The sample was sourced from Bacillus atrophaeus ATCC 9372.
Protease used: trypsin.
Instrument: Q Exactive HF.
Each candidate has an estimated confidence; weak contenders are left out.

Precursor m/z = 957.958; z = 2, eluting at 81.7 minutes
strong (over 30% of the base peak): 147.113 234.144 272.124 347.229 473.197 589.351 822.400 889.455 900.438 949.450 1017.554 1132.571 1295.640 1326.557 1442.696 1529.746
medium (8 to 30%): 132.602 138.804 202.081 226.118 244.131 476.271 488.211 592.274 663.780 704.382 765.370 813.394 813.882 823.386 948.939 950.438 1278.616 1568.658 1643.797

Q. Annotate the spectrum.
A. 147.113 y1 +K; 234.144 y2 +S; 347.229 y3 +L; 476.271 y4 +E; 589.351 y5 +L; 704.382 y6 +D; 889.455 y8 +NA; 1017.554 y9 +K; 1132.571 y10 +D; 1295.640 y11 +Y; 1442.696 y12 +F; 1529.746 y13 +S; 765.370 y13++; 1643.797 y14 +N; 822.400 y14++; 900.438 y16++ +GV; 272.124 b3 +DGV; 473.197 b5 +NS; 1326.557 b12; 663.780 b12++; 1568.658 b14 +LE; 1278.616 y11-NH3; 813.394 y14-H2O++; 813.882 y14-NH3++; 244.131 a3; 948.939 p-H2O++; 949.450 p-NH3++; 202.081 int(NS)

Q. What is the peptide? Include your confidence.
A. DGVNSFYDKNADLELSK (almost certain, 99%)

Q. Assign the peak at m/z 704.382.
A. m/z 704.382 = y6; the last 6 residues (DLELSK), charge 1+.

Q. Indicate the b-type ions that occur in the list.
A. b3, b5, b12 and b14.

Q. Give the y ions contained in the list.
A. y1, y2, y3, y4, y5, y6, y8, y9, y10, y11, y12, y13, y14 and y16.

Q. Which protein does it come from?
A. Glutamine synthetase (BATR1942_06540, A0ABM5LWZ5), residues 253 to 269.